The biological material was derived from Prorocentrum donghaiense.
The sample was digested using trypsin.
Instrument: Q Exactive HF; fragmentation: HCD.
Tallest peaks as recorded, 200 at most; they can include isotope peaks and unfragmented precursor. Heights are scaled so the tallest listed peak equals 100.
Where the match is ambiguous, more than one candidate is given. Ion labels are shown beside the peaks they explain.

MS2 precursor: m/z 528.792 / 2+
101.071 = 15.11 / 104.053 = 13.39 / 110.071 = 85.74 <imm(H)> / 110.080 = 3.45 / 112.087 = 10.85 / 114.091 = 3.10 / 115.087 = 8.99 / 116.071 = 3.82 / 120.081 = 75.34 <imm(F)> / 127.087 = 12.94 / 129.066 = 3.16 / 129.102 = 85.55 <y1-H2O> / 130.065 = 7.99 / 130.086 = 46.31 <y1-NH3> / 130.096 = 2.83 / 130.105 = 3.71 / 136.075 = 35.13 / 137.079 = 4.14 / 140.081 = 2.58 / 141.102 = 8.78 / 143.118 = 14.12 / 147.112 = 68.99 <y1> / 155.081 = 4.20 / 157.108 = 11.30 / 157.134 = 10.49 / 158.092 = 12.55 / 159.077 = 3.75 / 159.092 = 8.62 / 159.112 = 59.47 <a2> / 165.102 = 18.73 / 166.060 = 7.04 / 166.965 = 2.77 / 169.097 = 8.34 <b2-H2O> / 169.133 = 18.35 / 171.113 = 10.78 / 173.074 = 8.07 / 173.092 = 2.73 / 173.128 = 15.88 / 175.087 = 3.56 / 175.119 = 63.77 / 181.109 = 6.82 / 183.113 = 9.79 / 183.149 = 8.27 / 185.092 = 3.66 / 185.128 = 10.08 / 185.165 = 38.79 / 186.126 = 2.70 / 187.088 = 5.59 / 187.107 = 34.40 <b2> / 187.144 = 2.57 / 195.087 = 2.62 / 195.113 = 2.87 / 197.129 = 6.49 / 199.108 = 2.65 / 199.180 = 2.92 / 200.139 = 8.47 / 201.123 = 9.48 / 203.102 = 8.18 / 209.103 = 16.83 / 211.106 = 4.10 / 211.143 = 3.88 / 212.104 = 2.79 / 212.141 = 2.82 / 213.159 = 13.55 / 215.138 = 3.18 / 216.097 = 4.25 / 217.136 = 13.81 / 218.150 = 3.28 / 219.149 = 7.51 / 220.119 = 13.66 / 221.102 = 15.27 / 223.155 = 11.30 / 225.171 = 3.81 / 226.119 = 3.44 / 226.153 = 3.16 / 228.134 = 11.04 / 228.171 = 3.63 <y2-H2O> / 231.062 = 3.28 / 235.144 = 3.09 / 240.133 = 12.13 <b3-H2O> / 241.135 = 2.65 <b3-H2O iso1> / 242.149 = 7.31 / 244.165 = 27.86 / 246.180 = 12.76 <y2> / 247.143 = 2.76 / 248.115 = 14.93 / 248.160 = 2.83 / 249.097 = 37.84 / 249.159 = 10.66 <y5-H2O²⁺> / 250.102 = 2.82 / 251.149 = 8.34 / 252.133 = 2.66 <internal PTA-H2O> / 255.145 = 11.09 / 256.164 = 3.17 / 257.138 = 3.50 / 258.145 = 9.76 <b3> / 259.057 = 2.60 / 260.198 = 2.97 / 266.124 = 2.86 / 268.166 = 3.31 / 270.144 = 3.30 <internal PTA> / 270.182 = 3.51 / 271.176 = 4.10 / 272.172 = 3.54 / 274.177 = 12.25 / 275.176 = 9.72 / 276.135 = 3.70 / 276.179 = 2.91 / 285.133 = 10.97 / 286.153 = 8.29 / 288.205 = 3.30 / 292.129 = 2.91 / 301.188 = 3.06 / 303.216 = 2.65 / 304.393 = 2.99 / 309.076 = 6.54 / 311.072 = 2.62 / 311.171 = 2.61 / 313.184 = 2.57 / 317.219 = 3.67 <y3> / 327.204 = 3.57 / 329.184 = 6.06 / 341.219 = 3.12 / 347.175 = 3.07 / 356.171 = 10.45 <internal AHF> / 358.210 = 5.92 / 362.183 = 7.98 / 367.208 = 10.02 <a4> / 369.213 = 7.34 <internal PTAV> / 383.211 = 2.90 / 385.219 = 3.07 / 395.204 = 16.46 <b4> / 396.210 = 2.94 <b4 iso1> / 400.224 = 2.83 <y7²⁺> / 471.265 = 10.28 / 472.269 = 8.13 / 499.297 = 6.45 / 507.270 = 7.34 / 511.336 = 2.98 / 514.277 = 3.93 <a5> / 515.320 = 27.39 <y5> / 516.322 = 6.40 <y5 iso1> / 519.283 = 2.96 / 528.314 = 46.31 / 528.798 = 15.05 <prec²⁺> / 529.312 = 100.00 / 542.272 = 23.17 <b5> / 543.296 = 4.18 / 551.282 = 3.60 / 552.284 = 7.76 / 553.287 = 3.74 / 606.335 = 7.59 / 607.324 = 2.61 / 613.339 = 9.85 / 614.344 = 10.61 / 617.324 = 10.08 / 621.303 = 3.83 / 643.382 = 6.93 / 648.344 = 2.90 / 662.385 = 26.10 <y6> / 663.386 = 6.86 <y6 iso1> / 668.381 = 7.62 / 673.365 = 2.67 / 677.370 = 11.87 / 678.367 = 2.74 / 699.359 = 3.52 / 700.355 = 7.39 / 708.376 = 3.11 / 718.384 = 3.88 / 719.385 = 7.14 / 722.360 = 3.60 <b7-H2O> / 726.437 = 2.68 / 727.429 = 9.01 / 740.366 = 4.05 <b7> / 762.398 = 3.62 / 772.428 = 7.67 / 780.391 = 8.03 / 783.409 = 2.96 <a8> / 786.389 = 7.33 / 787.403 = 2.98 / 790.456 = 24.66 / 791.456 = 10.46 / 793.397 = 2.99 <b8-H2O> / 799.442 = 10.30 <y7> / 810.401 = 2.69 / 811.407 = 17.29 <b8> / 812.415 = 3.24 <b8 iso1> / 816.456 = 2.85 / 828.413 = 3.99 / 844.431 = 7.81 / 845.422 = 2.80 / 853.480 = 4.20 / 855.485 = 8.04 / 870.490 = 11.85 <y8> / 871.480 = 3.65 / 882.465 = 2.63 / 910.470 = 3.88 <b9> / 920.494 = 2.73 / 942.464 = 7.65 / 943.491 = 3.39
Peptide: SVAHFPTAVK
Confidence: confident
Not ruled out: n/a
Calculated monoisotopic mass: 1055.5764 Da
Share of listed intensity explained: 36%
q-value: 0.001
Source protein: Ketopantoate reductase N-terminal domain-containing protein (PCOR1329_LOCUS27336, A0ABN9S7W1)
Order taken from the database: S1-V2, P6-T7